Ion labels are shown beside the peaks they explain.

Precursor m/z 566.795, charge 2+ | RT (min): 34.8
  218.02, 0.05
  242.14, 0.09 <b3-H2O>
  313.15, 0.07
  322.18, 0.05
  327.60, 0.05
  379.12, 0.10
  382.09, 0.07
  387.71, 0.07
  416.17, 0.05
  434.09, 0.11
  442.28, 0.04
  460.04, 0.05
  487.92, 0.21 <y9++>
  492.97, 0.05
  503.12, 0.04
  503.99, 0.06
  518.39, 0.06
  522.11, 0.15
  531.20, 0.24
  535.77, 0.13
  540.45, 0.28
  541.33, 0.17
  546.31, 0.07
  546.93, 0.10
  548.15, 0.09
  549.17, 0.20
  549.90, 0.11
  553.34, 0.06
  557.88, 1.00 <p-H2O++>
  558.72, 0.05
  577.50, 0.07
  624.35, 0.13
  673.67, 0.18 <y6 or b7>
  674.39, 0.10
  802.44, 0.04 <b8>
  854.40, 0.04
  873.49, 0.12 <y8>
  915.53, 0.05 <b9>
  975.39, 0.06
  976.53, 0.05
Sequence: SATAEVNELAK 99%
PTMs: none
Molecular formula: C47H81N13O19
Explained intensity: 36%
Bonds covered: 4 of 10
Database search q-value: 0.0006
Source protein: Uncharacterized ATP-dependent helicase YprA (yprA, P50830)
Organism: Bacillus subtilis
Neutral mass: 1131.575 Da
Residues the ladder does not order: S1-A2, A4-E8, A10-K11

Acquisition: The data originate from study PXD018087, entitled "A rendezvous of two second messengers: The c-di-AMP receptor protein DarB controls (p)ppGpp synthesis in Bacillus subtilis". The sample was taken from Bacillus subtilis subsp. subtilis str. 168. Sample conditions: strain: 168; material: affinity pull-down eluate; extract: SDS-PAGE gel band, in-gel trypsin digest. Enzymatic digestion was performed using trypsin. Fragmentation technique: CID. Fragment masses are of low resolution, good to about 0.5 m/z.